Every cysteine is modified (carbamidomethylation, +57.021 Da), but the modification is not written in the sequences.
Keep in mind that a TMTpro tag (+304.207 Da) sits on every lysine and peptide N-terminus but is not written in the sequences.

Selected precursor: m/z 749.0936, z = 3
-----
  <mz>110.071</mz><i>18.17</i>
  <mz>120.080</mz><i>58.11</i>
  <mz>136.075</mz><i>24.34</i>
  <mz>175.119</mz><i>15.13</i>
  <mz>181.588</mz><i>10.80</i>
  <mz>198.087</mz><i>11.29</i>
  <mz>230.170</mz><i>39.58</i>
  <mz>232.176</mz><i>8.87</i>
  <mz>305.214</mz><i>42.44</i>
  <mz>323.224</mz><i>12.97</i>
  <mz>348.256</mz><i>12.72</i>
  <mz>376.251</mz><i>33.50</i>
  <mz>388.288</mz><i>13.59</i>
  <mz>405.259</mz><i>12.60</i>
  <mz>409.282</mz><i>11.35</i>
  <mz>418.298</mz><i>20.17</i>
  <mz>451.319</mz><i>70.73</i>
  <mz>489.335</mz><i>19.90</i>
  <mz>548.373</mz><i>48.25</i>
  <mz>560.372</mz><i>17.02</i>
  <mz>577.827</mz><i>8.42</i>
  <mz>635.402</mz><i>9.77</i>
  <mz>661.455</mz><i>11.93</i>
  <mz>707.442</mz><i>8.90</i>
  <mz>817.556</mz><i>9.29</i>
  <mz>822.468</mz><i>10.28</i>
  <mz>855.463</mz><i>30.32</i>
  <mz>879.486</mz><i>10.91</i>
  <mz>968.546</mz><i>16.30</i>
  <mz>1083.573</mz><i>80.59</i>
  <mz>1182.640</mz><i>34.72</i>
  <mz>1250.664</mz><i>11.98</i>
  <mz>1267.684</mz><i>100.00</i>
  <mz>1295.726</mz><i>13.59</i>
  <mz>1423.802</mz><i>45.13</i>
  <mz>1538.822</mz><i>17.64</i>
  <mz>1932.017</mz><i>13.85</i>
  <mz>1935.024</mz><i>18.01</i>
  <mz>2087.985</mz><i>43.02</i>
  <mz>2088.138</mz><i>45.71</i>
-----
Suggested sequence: ALAFN(deam)GVMFGDRPLK
Estimated probability: 0.98
PTMs: deamidation on N5
Chemical formula: C91[13C]14H167N21[15N]4O26S
Precursor mass error: +0.2 ppm
Share of listed intensity explained: 36%
Bond coverage: 9 of 14
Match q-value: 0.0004
Source protein: Splicing regulatory glutamine/lysine-rich protein 1 (Srek1, Q8BZX4)
Residues: 125-139
Protein's organism: Mus musculus
Residues whose order the peaks leave open: V7-D11, P13-L14
Peak annotations:
-----
  <mz>110.071</mz><i>18.17</i> "none"
  <mz>120.080</mz><i>58.11</i> "immonium F"
  <mz>136.075</mz><i>24.34</i> "none"
  <mz>175.119</mz><i>15.13</i> "none"
  <mz>181.588</mz><i>10.80</i> "none"
  <mz>198.087</mz><i>11.29</i> "none"
  <mz>230.170</mz><i>39.58</i> "none"
  <mz>232.176</mz><i>8.87</i> "none"
  <mz>305.214</mz><i>42.44</i> "cleaved tag"
  <mz>323.224</mz><i>12.97</i> "none"
  <mz>348.256</mz><i>12.72</i> "a1"
  <mz>376.251</mz><i>33.50</i> "b1"
  <mz>388.288</mz><i>13.59</i> "none"
  <mz>405.259</mz><i>12.60</i> "none"
  <mz>409.282</mz><i>11.35</i> "y4²⁺"
  <mz>418.298</mz><i>20.17</i> "none"
  <mz>451.319</mz><i>70.73</i> "y1"
  <mz>489.335</mz><i>19.90</i> "b2"
  <mz>548.373</mz><i>48.25</i> "none"
  <mz>560.372</mz><i>17.02</i> "b3"
  <mz>577.827</mz><i>8.42</i> "none"
  <mz>635.402</mz><i>9.77</i> "none"
  <mz>661.455</mz><i>11.93</i> "y3"
  <mz>707.442</mz><i>8.90</i> "b4"
  <mz>817.556</mz><i>9.29</i> "y4"
  <mz>822.468</mz><i>10.28</i> "b5"
  <mz>855.463</mz><i>30.32</i> "none"
  <mz>879.486</mz><i>10.91</i> "b6"
  <mz>968.546</mz><i>16.30</i> "none"
  <mz>1083.573</mz><i>80.59</i> "none"
  <mz>1182.640</mz><i>34.72</i> "none"
  <mz>1250.664</mz><i>11.98</i> "none"
  <mz>1267.684</mz><i>100.00</i> "none"
  <mz>1295.726</mz><i>13.59</i> "none"
  <mz>1423.802</mz><i>45.13</i> "y10"
  <mz>1538.822</mz><i>17.64</i> "y11"
  <mz>1932.017</mz><i>13.85</i> "none"
  <mz>1935.024</mz><i>18.01</i> "none"
  <mz>2087.985</mz><i>43.02</i> "none"
  <mz>2088.138</mz><i>45.71</i> "none"
-----

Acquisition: The biological material was derived from Mus musculus. Sample conditions: material: chondrocytes; extract: total protein (unenriched); fraction: 04. Protease for the digest: trypsin. Note that the instrument was Orbitrap Fusion Lumos.